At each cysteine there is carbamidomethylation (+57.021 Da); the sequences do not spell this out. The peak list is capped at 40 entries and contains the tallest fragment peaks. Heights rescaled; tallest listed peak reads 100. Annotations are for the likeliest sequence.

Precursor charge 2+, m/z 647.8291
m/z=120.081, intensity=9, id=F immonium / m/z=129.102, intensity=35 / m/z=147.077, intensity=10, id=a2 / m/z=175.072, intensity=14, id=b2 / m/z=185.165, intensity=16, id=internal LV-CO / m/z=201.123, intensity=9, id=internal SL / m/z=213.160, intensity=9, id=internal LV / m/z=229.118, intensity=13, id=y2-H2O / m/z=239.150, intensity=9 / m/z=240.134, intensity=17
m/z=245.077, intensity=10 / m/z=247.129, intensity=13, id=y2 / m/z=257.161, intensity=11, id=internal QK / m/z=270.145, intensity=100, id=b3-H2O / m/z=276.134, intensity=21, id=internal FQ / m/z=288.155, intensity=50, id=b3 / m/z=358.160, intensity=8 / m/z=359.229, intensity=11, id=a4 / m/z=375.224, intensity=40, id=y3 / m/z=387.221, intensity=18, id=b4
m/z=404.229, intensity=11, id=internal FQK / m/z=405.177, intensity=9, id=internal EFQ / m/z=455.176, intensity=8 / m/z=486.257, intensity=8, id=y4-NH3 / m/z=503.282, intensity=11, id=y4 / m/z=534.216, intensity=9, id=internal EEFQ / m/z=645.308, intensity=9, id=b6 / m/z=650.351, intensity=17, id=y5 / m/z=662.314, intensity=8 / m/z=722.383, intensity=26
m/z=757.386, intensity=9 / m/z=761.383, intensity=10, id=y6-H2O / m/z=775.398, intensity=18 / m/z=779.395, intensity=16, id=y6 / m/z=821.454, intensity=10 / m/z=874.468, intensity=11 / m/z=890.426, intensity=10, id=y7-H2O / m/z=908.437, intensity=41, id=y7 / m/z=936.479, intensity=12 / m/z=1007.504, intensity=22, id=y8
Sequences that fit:
- SSLVEEFQKLD, confident, 99%
Modified residues: none
Calculated mass: 1293.6452 Da
Backbone bonds with an ion: 8 of 10
Measured neutral mass: 1293.644 Da
Stretches of unproven order: L10-D11
Likely also present: EDLDVASRFLE, charge 2, m/z 647.32; its peaks: b2 245.077, b3 358.160, y6 722.383, y7 821.454, y8 936.479

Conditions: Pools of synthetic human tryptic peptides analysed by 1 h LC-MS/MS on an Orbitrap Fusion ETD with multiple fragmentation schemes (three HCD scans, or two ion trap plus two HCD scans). Sample conditions: run type: standard. Fragmentation mode: HCD. Material: synthetic peptides.